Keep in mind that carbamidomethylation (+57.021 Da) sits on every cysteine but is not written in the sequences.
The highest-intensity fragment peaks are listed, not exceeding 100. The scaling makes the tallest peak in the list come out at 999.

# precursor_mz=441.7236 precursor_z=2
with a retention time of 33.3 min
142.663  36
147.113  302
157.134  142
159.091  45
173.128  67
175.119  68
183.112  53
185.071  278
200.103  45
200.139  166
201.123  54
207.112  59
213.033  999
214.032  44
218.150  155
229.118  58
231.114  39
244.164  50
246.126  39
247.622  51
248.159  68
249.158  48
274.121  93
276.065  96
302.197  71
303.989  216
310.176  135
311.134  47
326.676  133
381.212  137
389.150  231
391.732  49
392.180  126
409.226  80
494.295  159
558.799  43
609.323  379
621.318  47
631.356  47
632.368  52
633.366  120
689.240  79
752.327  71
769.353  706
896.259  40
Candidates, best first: {"LCDLYAK": "near certain"}
Mods: only the fixed ones
Formula: C39H63N9O12S
Mass error: +1.1 ppm
Explained intensity: 43%
Bonds covered: 6 of 6
From protein: Amine oxidase [flavin-containing] B (MAOB, P56560)
Taxon: Bos taurus
Observed mass: 881.433 Da
Residues the ladder does not order: none
Fragment matches:
  769.353 y6
  609.323 y5
  147.113 y1
  389.150 b3
  200.139 y2-H2O
  494.295 y4
  218.150 y2
  381.212 y3
  392.180 DLY internal
  274.121 b2
  752.327 y6-NH3
  201.123 y2-NH3
  246.126 a2

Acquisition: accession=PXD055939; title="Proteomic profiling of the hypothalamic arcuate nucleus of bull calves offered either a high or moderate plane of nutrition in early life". The specimen is from Bos taurus. Recorded for this sample: material: hypothalamic arcuate nucleus. Cleaved with trypsin. Fragmentation was carried out by HCD, with Q Exactive HF as the instrument.